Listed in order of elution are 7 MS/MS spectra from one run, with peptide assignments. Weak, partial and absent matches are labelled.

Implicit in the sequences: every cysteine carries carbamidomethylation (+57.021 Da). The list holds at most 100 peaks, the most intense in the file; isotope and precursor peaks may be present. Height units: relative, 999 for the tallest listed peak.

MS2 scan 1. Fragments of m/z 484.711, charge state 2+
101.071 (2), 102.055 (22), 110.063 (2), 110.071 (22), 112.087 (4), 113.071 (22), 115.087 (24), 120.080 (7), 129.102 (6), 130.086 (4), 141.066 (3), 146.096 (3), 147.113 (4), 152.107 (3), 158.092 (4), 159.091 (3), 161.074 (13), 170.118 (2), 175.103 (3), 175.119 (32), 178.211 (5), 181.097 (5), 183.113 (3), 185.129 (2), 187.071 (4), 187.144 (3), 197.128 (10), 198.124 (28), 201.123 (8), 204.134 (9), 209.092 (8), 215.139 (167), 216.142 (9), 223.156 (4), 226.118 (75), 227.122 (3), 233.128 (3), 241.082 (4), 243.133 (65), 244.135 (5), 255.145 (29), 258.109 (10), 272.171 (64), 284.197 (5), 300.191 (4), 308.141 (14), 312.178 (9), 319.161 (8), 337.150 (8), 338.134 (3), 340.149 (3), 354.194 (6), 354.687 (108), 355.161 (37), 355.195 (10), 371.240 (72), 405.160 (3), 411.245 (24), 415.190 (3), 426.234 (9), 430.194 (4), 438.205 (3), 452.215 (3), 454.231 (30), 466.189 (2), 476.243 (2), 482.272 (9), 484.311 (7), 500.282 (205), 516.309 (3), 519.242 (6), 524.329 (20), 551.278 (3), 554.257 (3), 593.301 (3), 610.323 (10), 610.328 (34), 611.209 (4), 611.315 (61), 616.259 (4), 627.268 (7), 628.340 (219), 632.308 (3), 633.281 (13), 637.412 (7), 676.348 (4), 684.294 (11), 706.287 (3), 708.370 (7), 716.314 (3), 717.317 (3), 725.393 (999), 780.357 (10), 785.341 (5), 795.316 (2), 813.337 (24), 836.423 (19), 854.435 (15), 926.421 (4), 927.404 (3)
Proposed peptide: unassigned

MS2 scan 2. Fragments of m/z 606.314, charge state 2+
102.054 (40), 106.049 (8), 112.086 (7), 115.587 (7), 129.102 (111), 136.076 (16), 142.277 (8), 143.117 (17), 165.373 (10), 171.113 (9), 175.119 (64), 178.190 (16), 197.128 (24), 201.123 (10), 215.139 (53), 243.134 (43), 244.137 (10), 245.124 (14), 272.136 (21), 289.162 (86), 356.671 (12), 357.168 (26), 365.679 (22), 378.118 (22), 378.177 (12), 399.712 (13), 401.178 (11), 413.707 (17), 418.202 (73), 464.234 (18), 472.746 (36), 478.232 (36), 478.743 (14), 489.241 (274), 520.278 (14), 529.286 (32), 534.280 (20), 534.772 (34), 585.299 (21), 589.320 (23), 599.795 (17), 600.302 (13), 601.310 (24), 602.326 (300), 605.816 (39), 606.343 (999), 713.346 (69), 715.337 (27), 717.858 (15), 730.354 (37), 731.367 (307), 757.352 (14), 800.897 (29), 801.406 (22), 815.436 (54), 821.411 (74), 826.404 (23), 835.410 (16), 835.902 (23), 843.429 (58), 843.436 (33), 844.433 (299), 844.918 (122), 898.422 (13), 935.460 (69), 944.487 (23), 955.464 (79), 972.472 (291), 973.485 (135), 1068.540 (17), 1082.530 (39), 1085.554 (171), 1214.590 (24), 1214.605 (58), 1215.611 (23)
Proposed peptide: no peptide assigned

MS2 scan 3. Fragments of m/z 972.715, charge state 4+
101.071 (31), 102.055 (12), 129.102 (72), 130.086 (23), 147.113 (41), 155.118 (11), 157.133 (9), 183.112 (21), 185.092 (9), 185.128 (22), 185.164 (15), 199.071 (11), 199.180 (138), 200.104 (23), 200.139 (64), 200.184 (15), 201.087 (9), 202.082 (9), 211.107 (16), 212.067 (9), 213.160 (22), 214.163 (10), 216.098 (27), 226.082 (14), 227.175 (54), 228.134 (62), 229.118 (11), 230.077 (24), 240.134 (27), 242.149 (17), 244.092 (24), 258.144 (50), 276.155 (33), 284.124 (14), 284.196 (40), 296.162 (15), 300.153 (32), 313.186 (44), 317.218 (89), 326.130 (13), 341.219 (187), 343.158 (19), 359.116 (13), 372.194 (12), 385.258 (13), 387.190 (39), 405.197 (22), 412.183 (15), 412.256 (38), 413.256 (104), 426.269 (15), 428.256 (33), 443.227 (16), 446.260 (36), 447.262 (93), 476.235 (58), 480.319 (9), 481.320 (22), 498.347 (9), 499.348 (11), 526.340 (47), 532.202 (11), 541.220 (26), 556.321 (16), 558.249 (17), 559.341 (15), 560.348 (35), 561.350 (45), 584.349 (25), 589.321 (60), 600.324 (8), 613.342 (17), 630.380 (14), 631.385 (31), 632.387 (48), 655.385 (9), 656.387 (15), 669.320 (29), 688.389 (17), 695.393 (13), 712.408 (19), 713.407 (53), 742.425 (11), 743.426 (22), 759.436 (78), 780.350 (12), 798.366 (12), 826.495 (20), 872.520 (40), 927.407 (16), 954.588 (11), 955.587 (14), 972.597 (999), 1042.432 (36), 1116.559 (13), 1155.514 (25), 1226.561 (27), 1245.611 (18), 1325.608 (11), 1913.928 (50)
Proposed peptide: no reliable match

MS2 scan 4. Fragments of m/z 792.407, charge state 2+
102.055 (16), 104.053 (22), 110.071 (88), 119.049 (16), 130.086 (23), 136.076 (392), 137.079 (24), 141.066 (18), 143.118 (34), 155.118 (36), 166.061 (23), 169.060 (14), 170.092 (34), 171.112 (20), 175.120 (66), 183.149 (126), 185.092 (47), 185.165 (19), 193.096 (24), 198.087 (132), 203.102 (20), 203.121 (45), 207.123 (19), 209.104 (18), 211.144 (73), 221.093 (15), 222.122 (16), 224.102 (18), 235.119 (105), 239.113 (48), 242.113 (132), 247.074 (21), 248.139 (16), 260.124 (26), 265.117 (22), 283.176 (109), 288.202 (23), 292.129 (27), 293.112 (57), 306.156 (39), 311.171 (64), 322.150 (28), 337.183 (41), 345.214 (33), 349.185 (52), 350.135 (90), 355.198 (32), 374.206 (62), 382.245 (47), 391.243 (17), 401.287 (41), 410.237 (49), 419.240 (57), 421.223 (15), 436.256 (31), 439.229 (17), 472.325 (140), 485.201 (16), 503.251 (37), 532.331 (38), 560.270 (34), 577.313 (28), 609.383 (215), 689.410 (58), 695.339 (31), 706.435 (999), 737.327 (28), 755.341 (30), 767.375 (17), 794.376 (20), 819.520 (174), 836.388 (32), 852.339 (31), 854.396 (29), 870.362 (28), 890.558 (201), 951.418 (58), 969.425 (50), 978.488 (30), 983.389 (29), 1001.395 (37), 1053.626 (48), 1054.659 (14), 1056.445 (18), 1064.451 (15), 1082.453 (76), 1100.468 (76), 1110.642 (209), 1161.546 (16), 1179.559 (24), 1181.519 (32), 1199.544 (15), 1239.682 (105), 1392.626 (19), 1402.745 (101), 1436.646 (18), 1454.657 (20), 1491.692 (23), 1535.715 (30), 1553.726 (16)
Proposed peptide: no peptide assigned

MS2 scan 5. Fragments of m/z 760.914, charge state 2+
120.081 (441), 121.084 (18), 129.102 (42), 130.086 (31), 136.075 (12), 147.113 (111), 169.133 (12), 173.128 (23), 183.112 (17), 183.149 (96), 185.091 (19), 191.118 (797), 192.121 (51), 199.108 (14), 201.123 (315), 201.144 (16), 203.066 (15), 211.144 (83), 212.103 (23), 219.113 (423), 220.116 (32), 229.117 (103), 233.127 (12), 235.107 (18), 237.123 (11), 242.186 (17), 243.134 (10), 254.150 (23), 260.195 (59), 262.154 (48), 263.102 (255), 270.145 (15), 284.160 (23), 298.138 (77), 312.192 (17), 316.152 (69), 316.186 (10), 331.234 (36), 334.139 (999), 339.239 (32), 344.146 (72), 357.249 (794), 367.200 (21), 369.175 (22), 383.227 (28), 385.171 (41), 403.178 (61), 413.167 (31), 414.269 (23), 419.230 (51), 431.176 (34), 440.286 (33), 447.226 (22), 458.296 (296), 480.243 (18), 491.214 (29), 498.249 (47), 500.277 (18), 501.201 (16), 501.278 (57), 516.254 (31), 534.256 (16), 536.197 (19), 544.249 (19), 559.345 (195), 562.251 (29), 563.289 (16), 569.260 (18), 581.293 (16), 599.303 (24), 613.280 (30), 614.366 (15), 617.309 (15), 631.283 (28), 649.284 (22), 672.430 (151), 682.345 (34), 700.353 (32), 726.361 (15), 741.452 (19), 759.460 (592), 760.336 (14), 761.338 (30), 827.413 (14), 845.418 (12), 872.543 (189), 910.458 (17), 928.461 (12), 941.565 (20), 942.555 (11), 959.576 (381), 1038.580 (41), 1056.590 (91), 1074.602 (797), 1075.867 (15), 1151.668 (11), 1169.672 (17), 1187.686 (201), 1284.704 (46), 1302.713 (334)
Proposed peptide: unassigned

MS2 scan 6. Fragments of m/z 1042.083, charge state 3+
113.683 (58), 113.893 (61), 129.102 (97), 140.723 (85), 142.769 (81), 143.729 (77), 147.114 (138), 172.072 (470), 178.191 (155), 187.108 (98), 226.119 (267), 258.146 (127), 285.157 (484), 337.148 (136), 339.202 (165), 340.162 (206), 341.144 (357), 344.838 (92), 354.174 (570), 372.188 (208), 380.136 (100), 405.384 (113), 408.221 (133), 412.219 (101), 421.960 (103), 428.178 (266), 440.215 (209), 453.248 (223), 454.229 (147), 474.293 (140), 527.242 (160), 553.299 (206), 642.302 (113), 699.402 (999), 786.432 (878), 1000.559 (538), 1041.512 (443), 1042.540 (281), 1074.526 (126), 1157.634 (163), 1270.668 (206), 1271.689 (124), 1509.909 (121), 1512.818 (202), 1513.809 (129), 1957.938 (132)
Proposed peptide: not identified

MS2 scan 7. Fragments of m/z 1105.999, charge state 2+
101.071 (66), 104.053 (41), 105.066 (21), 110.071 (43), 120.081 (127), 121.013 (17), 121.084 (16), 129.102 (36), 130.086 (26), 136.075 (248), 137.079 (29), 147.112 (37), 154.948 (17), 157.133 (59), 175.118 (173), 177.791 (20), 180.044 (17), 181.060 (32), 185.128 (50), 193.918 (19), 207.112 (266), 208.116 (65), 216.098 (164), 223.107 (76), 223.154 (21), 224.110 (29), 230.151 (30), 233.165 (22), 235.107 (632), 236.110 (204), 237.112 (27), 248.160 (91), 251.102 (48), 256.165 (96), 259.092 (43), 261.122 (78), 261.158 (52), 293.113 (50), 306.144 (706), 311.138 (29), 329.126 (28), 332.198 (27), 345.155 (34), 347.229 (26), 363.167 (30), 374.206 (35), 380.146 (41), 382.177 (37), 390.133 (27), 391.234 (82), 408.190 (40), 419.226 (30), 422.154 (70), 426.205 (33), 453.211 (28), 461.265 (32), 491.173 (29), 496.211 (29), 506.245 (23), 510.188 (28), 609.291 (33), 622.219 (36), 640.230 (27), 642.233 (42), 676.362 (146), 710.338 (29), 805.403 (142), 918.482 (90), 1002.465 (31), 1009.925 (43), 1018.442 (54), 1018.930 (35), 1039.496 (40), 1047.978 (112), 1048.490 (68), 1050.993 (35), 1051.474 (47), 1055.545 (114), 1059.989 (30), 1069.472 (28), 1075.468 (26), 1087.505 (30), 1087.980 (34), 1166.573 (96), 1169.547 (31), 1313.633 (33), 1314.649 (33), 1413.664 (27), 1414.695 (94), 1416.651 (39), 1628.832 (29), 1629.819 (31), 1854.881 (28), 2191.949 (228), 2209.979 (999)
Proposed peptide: unassigned

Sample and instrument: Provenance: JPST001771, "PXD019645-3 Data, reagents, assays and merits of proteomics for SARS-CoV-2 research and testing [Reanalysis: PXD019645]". The sample: material: cells. The enzyme used for digestion was trypsin. Acquisition was done on Orbitrap Fusion Lumos.